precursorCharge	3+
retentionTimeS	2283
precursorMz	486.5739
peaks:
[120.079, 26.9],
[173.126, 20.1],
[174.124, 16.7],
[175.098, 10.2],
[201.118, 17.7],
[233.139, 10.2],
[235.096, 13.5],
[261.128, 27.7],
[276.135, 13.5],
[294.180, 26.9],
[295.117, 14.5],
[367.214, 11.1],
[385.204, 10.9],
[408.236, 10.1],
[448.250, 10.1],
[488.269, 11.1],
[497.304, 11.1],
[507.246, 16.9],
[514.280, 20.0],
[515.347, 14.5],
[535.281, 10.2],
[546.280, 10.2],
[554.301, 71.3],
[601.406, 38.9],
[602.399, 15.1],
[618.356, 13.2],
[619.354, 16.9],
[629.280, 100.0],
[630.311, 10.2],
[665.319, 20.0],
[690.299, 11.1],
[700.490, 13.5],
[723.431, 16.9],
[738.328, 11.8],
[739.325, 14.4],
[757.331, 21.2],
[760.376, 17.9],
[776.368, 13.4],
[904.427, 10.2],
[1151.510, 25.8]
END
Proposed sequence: REVEDFQPYFK (confidence 90%)
PTMs: none
Share of listed intensity explained: 36%
Cleavages seen: 4 of 10
From protein: Peroxiredoxin-like 2A (Prxl2a, Q9CYH2)
Location: 108-118
Precursor neutral mass: 1456.700 Da
Marked peaks:
mz,ion
120.079,immonium F
294.180,y2
367.214,b3-H2O
554.301,y4
629.280,b5
665.319,y5-NH3
776.368,b6
904.427,b7

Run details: The sample was prepared from Mus musculus. Enzyme used for proteolysis: trypsin. These spectra were measured on TripleTOF 5600.